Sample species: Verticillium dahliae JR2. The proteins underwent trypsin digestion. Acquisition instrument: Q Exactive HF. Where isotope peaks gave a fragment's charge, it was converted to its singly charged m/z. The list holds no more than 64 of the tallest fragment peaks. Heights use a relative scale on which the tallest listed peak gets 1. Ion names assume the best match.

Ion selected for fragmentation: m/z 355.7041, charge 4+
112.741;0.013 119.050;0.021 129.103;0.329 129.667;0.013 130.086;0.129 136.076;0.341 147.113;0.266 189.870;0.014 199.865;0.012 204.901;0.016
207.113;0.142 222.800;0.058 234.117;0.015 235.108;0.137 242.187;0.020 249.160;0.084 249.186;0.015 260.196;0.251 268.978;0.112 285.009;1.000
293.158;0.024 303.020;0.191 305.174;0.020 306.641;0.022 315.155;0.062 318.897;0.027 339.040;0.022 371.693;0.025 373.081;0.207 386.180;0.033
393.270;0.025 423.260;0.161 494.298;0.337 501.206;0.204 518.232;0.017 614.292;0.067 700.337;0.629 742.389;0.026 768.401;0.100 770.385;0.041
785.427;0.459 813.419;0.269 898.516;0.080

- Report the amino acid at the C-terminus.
  Lysine, symbol K.

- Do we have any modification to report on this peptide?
  Nope.

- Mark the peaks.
  * 147.113 = y1 +K
* 260.196 = y2 +L
* 423.260 = y3 +Y
* 494.298 = y4 +A
* 293.158 = b5++
* 700.337 = b6 +D
* 234.117 = b6+++
* 813.419 = b7 +L
* 129.103 = y1-H2O
* 130.086 = y1-NH3
* 242.187 = y2-H2O
* 785.427 = a7
* 207.113 = int. AY-CO
* 235.108 = int. AY
* 386.180 = int. DRN
* 501.206 = int. DRND
* 136.076 = immonium Y

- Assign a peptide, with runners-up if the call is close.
  * AKDRNDLIAYLK, probability 99%

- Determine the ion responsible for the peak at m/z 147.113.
  The identity of the m/z 147.113 peak is y1: the last residue (K), charge 1+.

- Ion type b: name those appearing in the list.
  b5, b6 and b7.

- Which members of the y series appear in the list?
  y1, y2, y3 and y4.

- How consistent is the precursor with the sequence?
  The theoretical value, m/z 355.7043, yields a relative error of -0.6 ppm.